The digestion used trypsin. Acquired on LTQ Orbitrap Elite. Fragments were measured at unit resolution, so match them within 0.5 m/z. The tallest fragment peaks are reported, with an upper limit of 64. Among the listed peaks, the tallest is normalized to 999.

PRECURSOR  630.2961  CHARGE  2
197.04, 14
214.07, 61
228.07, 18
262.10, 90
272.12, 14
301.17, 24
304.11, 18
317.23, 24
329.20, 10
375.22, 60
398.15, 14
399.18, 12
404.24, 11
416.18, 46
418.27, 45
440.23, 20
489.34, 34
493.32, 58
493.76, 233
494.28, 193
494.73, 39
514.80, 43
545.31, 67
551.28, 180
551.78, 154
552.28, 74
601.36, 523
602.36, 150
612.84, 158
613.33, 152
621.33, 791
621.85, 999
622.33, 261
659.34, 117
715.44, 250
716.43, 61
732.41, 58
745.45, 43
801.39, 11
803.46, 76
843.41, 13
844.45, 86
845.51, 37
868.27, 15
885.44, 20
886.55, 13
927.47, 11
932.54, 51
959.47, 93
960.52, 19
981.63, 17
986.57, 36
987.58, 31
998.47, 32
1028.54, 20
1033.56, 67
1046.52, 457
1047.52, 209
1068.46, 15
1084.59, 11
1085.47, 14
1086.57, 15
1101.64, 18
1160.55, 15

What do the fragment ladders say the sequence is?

For precursor m/z 630.2961 and charge 2+: neutral mass 1258.578 Da.

The y series is read from the C-terminus and starts from water plus a proton (19.018):
y2 262.10: +243.08 = a gap (could be D + K/Q, or E + N, or G + W, or R + S, in either order)
y3 375.22: +113.12 = L/I
y5 601.36: +226.14 = a gap (could be E + P, or L/I + L/I, in either order)
y6 715.44: +114.08 = N
y7 844.45: +129.01 = E
y8 959.47: +115.02 = D
y9 1046.52: +87.05 = S
From: last y ion; to: whole peptide (MH+); difference: 213.06 = a gap (could be G + R, or N + V, in either order)

b ladder from the N-terminus, baseline proton = 1.007:
b2 214.07: +213.06 = a gap (could be G + R, or N + V, in either order)
b3 301.17: +87.10 = S
b4 416.18: +115.01 = D
b5 545.31: +129.13 = E
b6 659.34: +114.03 = N
b8 885.44: +226.10 = a gap (could be E + P, or L/I + L/I, in either order)
b9 998.47: +113.03 = L/I
b10 1085.47: +87.00 = S
Gap between the last b ion and the whole peptide (MH+, less water): 156.10 = R

The steps fix [213.06]SDEN[226.10]LSR, where a mass stands for residues that they leave open. L is written for L/I.

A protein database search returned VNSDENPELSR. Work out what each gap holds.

VN accounts for the 213.06 gap (calc. 213.111).
PE accounts for the 226.10 gap (calc. 226.095).
Total: 1258.579 Da calculated, 1258.578 Da from the precursor.

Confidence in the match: secure, 99%
Fragment annotation: prec-H2O²⁺ = 621.33, y5 = 601.36, y9 = 1046.52, y6 = 715.44, y9 M+1 = 1047.52, y5 M+1 = 602.36, b6 = 659.34, y8 = 959.47, y2 = 262.10, y7 = 844.45, b5 = 545.31, y6 M+1 = 716.43, b2 = 214.07, y3 = 375.22, b4 = 416.18, y9-H2O²⁺ = 514.80, y7 M+1 = 845.51, b9 = 998.47, b3 = 301.17, b8 = 885.44, y8 M+1 = 960.52, b10 = 1085.47, b8 M+1 = 886.55